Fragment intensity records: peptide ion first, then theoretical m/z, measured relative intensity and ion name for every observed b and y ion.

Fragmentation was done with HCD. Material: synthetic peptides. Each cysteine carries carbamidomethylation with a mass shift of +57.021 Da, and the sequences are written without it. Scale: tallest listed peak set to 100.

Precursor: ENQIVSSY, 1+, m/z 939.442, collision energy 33
moz 372.1514 i 100 id b3
moz 485.2354 i 34 id b4
moz 244.0928 i 15 id b2
moz 584.3038 i 6 id b5
moz 269.1132 i 5 id y2
moz 356.1452 i 5 id y3
moz 182.0812 i 4 id y1
moz 671.3359 i 2 id b6

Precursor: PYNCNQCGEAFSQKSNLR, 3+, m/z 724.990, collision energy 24
moz 956.9231 i 100 id y16^2
moz 261.1234 i 40 id b2
moz 698.8355 i 20 id y12^2
moz 899.9016 i 20 id y15^2
moz 1038.4547 i 20 id y17^2

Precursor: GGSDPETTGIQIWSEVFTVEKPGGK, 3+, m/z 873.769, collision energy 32
moz 358.2085 i 100 id y4
moz 962.5306 i 83 id y9
moz 815.4622 i 66 id y8
moz 615.3461 i 43 id y6
moz 1152.0995 i 43 id y21^2
moz 486.3035 i 41 id y5
moz 1277.6736 i 38 id y12
moz 1463.7529 i 38 id y13
moz 317.1092 i 34 id b4
moz 714.4145 i 34 id y7
moz 1061.5990 i 28 id y10
moz 1039.0519 i 27 id y19^2
moz 202.0822 i 23 id b3
moz 115.0502 i 20 id b2
moz 938.0042 i 20 id y17^2
moz 1156.5481 i 18 id b12
moz 1190.6416 i 17 id y11
moz 988.5280 i 16 id y18^2
moz 481.7689 i 14 id y9^2
moz 543.2045 i 14 id b6
moz 732.3801 i 14 id y13^2
moz 644.2522 i 13 id b7
moz 1043.4640 i 12 id b11
moz 745.2999 i 11 id b8
moz 852.9514 i 11 id y15^2
moz 1103.5731 i 11 id y20^2
moz 1576.8369 i 11 id y14
moz 1704.8955 i 10 id y15
moz 915.4054 i 9 id b10
moz 408.2347 i 8 id y8^2
moz 414.1619 i 8 id b5
moz 639.3405 i 7 id y12^2
moz 1342.6273 i 7 id b13
moz 261.1557 i 6 id y3
moz 788.9221 i 6 id y14^2
moz 531.3031 i 5 id y10^2
moz 909.4935 i 5 id y16^2
moz 802.3214 i 4 id b9
moz 147.1128 i 3 id y1
moz 204.1343 i 3 id y2
moz 1558.7020 i 3 id b15
moz 357.7109 i 2 id y7^2
moz 595.8244 i 2 id y11^2
moz 1209.6130 i 2 id y22^2
moz 1817.9796 i 2 id y16

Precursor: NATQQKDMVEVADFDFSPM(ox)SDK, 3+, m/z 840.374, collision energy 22
moz 573.2664 i 100 id b10^2
moz 1204.4827 i 83 id y10
moz 942.3873 i 80 id y8
moz 680.2920 i 70 id y6
moz 1089.4557 i 59 id y9
moz 593.2599 i 58 id y5
moz 827.3604 i 56 id y7
moz 1145.5255 i 56 id b10
moz 622.8006 i 54 id b11^2
moz 715.8326 i 54 id b13^2
moz 1275.5198 i 51 id y11
moz 1016.4830 i 42 id b9
moz 508.7451 i 21 id b9^2
moz 658.3192 i 20 id b12^2
moz 846.8803 i 19 id b15^2
moz 917.4146 i 19 id b8
moz 1244.5940 i 18 id b11
moz 415.1936 i 13 id b4
moz 543.2521 i 13 id b5
moz 786.3741 i 11 id b7
moz 1374.5883 i 11 id y12
moz 349.1718 i 10 id y3
moz 147.1128 i 9 id y1
moz 789.3669 i 9 id b14^2
moz 1167.5168 i 9 id y20^2
moz 186.0873 i 8 id b2
moz 687.7977 i 8 id y12^2
moz 287.1350 i 7 id b3
moz 459.2109 i 7 id b8^2
moz 920.4146 i 7 id b16^2
moz 963.9305 i 7 id b17^2
moz 671.3471 i 6 id b6
moz 262.1397 i 5 id y2
moz 393.6907 i 5 id b7^2